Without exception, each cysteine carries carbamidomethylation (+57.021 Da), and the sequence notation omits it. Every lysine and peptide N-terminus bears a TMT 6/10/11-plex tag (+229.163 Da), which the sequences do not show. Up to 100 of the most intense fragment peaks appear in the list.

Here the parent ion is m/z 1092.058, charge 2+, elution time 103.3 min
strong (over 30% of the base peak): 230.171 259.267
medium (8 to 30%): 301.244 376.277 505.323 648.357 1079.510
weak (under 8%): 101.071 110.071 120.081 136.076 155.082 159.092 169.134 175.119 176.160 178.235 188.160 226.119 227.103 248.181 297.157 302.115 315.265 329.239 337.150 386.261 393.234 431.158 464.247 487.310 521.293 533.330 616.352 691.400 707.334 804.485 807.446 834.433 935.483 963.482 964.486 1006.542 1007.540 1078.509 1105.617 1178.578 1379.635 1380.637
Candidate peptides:
1) VGFDWEDVSDIWEK (0.99)
Modifications: only the fixed ones
Molecular formula: C96[13C]8H149N19[15N]2O30
Share of listed intensity explained: 46%
Backbone bonds with an ion: 12 of 13
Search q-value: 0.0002
Measured neutral mass: 2182.101 Da
Order taken from the database: S9-D10
Interpreted peaks: 120.081 = immonium F; 159.092 = immonium W; 230.171 = tag ion; 301.244 = a1; 329.239 = b1; 376.277 = y1; 386.261 = b2; 431.158 = DWE internal; 487.310 = y2-18; 505.323 = y2; 533.330 = b3; 648.357 = b4; 691.400 = y3; 804.485 = y4; 834.433 = b5; 935.483 = a6; 963.482 = b6; 1006.542 = y6; 1078.509 = b7; 1105.617 = y7; 1379.635 = b10

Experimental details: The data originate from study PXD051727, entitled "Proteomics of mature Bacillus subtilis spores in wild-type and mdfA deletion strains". The specimen is from Bacillus subtilis PY79. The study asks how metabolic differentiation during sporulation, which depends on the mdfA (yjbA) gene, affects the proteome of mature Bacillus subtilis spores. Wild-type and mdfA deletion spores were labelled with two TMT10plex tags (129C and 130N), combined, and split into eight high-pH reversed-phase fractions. Proteins were subjected to digestion with trypsin. Run on Orbitrap Fusion.